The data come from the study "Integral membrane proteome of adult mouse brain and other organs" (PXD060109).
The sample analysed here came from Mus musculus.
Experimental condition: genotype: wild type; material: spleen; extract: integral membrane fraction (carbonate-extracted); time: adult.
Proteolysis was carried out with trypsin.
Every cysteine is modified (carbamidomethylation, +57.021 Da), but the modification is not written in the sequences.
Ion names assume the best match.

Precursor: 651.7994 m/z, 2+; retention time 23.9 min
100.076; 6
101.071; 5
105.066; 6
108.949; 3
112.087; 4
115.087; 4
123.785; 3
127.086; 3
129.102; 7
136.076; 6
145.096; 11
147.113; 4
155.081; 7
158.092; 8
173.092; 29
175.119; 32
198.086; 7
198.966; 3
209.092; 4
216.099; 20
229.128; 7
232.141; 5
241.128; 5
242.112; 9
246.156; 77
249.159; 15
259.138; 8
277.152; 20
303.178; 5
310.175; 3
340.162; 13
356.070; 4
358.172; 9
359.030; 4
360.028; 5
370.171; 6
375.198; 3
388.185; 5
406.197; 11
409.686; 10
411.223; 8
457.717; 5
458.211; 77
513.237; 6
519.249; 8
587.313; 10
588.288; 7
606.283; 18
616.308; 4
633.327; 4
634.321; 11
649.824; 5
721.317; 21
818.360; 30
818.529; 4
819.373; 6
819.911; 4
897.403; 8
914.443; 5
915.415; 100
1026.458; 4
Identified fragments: y1 +R 175.119, y2 +G 232.141, y3 +A 303.178, y5 +SE 519.249, y6 +S 606.283, y7 +N(+0.98) 721.317, y8 +P 818.360, y8++ 409.686, y9 +P 915.415, y9++ 458.211, b2 +AT 173.092, b4 +SQ 388.185, y1-NH3 158.092, y9-H2O 897.403, y10-NH3 1026.458, y10-H2O++ 513.237, b2-H2O 155.081, b3-H2O 242.112, b4-H2O 370.171, a2 145.096, internal SQ-H2O 198.086, internal SQ 216.099, Q immonium 101.071, R-NH3 immonium 112.087
Matches:
1. ATSQPPN(+0.98)SSEAGR: confident, 99%
PTMs: deamidation on N7
Monoisotopic mass: 1301.5848 Da
Precursor mass error: -0.4 ppm
Share of listed intensity explained: 59%
Organism: Mus musculus
Neutral mass: 1301.584 Da
Order taken from the database: A1-T2, S3-Q4, S9-E10